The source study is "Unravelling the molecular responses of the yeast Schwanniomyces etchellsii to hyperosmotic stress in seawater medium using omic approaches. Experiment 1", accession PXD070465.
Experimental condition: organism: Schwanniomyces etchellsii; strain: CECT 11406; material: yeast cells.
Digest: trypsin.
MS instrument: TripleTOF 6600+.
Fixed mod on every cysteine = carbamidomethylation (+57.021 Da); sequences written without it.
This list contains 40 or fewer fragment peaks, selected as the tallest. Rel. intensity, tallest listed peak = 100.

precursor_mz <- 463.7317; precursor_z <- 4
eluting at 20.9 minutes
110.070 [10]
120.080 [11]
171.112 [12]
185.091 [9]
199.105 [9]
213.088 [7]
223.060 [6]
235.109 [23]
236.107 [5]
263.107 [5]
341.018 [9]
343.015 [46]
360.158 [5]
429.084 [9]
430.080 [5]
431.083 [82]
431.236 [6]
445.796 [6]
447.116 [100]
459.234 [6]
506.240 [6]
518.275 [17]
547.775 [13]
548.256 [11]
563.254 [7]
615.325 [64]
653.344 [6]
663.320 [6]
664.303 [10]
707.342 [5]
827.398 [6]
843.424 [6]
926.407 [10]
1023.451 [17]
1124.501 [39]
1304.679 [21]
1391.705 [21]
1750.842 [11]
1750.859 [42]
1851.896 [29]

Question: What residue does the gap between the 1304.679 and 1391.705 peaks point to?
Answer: With a residue mass of 87.032, serine (S) matches the gap of 87.026.

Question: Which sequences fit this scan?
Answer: TPDFSPLHNDLPSHFK - 0.99

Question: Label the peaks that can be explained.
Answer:
  110.070 Imm-H
  120.080 Imm-F
  171.112 a2
  199.105 b2
  360.158 int(PDF)
  431.236 y3
  459.234 p-H2O^4
  518.275 y4
  547.775 y9^2
  615.325 y5
  827.398 y14^2
  843.424 y7
  1124.501 b10
  1304.679 y11
  1391.705 y12
  1750.859 y15
  1851.896 p

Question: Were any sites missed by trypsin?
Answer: Zero.

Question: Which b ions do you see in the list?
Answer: b2 and b10.